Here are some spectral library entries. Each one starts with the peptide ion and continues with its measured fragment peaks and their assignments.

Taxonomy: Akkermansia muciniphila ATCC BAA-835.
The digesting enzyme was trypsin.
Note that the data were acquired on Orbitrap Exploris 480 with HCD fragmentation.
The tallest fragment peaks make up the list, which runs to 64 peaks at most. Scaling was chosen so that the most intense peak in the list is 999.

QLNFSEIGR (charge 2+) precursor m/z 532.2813
101.071 101 [a1]
110.071 30
120.081 146 [imm F]
129.066 38
129.102 218
136.075 107
141.065 40
147.112 30
158.092 27 [y1-NH3]
159.076 109
169.133 34
175.119 81 [y1]
182.129 54
187.071 57
196.144 233
197.128 316
207.112 28
214.155 313 [a2]
224.139 144 [b2-H2O]
225.123 117 [b2-NH3]
228.133 28 [internal LN]
232.140 185 [y2]
234.124 67 [internal NF-CO]
242.150 100 [b2]
262.119 33 [internal NF]
294.146 33
323.134 29
338.182 103 [b3-H2O]
339.166 311 [b3-NH3]
341.146 83
345.225 218 [y3]
356.193 35 [b3]
456.260 38 [y4-H2O]
457.255 33
458.238 49
474.267 233 [y4]
486.236 51 [b4-NH3]
504.209 40
504.291 54
514.271 40
514.762 78
523.274 773 [precursor-H2O 2+]
538.232 32
543.287 37 [y5-H2O]
556.236 31
561.299 704 [y5]
573.280 55
608.302 37
630.286 31
631.295 35
641.314 31
701.327 29 [b6-H2O]
708.367 452 [y6]
718.349 33
759.349 31
788.379 30
805.384 136 [y7-NH3]
822.410 999 [y7]
833.378 91
935.495 132 [y8]
945.437 49
946.450 80
1015.466 31
1016.463 96
Probability: 0.99

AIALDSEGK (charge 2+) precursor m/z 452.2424
101.071 24
110.071 19
120.081 32
129.102 140 [y1-H2O]
130.086 25 [y1-NH3]
136.075 15
143.117 38
147.112 48 [y1]
157.120 16
157.133 975 [a2]
171.113 17
171.150 20
172.079 19
175.119 58
185.128 336 [b2]
185.163 15
186.124 25 [y2-H2O]
189.105 60
204.134 138 [y2]
217.100 24
226.120 15
240.135 19
256.165 78 [b3]
258.146 16
300.154 34 [internal ALD]
303.180 17
315.164 37 [y3-H2O]
333.177 39 [y3]
353.215 17
358.182 19
369.179 23
387.190 25 [internal ALDS]
401.286 15
420.208 155 [y4]
421.776 27
435.205 22
442.245 15
443.255 38
498.218 32
506.235 27
516.233 19
517.229 23 [y5-H2O]
527.338 20
532.294 20
535.235 236 [y5]
588.349 22
603.355 15
605.307 29
617.338 38
628.347 16
643.313 43
645.385 24
646.339 33
648.319 237 [y6]
674.384 22
688.375 111
701.336 42
716.350 16
719.110 20
719.356 999 [y7]
733.364 47
757.424 16
774.434 36
832.441 26 [y8]
Probability: 0.99

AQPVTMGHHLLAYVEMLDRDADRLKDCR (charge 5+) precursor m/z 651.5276
110.071 41 [imm H]
129.102 35
166.050 62
169.134 181
183.076 202 [b2-NH3]
197.128 87
199.181 66
200.103 303 [b2]
227.176 31
278.128 361 [y2]
298.177 57 [internal PVT]
395.721 46 [y6 2+]
416.546 56 [y10 3+]
488.754 75 [y8 2+]
536.594 33
595.306 33
609.057 30
611.710 170 [y26 5+]
611.908 246 [y26 5+ M+1]
612.107 179 [y26 5+ M+2]
612.307 140 [y15 3+]
612.503 34
623.302 51 [internal PVTMGH]
634.115 39
634.320 45
643.331 35
657.827 30
690.101 33
690.337 97 [y17 3+]
690.591 33
702.349 35
711.096 32
711.345 34
715.355 270
715.602 394
715.852 327
716.343 50
728.029 56 [y18 3+]
728.366 92 [y18 3+ M+1]
740.120 76
740.370 128
740.619 108
759.885 74
760.128 117
760.378 108
764.381 705
764.632 999
764.883 865
765.736 63 [y19 3+]
766.057 76
792.399 44
811.417 80 [y20 3+]
857.100 49 [y21 3+]
861.108 38
861.427 64
875.459 33
876.106 61 [y22 3+]
919.774 42 [y23 3+]
920.123 50
926.467 188
953.467 152 [y24 3+]
1040.022 33
1040.505 36
1075.582 104
Probability: 0.98

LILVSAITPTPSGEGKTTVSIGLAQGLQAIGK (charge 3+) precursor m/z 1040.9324
120.081 56
129.102 173 [y1-H2O]
185.164 58 [internal LV-CO]
199.180 254 [a2]
204.134 155 [y2]
213.160 62 [internal LV]
227.175 494 [b2]
240.135 69
272.162 62 [internal SAI]
300.193 57 [y3-NH3]
317.219 60 [y3]
340.259 488 [b3]
353.219 79
367.234 143
371.230 92 [y4-NH3]
373.208 55 [internal SAIT]
385.245 93
388.253 92 [y4]
411.339 92
439.329 119 [b4]
466.229 114
466.303 63
480.318 173
484.314 155
498.332 114
516.313 81 [y5]
579.386 124 [b6-H2O]
597.396 256 [b6]
680.438 56
686.420 148 [y7]
710.486 123 [b7]
811.533 125 [b8]
814.481 115 [y8]
857.436 63
882.481 141
885.515 138 [y9]
936.459 57
998.579 63
1003.501 68
1031.504 61
1032.511 101
1048.061 69 [y22-NH3 2+]
1055.618 355 [y11]
1056.599 476 [y22 2+]
1057.079 291
1146.631 87 [y24-H2O 2+]
1147.118 130 [y24-NH3 2+]
1155.637 999 [y24 2+]
1157.112 81
1168.692 58 [y12]
1184.125 57
1197.626 93
1206.163 615 [y25 2+]
1255.727 200 [y13]
1256.714 123
1262.701 317 [y26 2+]
1298.233 188 [y27 2+]
1298.716 238
1333.232 76 [y28-NH3 2+]
1339.651 60
1341.741 417 [y28 2+]
1391.283 119 [y29 2+]
1447.818 66 [y30 2+]
1556.914 56 [y16]
Probability: 0.99

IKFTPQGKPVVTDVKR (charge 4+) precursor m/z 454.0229
120.080 104 [imm F]
129.102 999
130.086 36
147.113 50
169.133 108 [internal PV-CO]
175.119 79 [y1]
176.106 82
186.124 62 [b3-H2O 2+]
197.128 129 [internal PV]
201.644 221 [y3 2+]
221.128 159 [internal FT-CO]
226.118 114 [internal PQ]
242.186 64 [b2]
249.124 81 [internal FT]
303.214 81 [y2]
305.158 44
339.184 67
339.715 36
359.214 36 [y6 2+]
370.718 39
386.241 87
394.209 34
402.280 92 [y3]
405.213 40
411.238 105
421.496 50
425.751 49 [y15 4+]
426.002 70 [y15 4+ M+1]
431.252 39
441.929 491 [y12 3+]
448.240 195
457.275 215 [y8 2+]
475.613 43 [y13 3+]
475.947 65 [y13 3+ M+1]
495.772 39
512.272 39 [internal PVVTD]
517.308 111 [y4]
518.631 42
548.826 40 [b10 2+]
549.833 64 [y10 2+]
551.286 45
560.291 66
567.331 85 [y15 3+]
567.668 110 [y15 3+ M+1]
582.842 54
598.805 32
604.856 34 [y11-H2O 2+]
605.352 35 [y11-NH3 2+]
609.310 105
613.862 39 [y11 2+]
618.357 230 [y5]
631.364 41
631.856 55
643.378 33
644.870 34
662.389 327 [y12 2+]
663.384 70
712.912 46 [y13 2+]
713.416 56 [y13 2+ M+1]
717.426 177 [y6]
740.429 33
787.450 47
913.545 252 [y8]
1098.655 50 [y10]
Probability: 0.99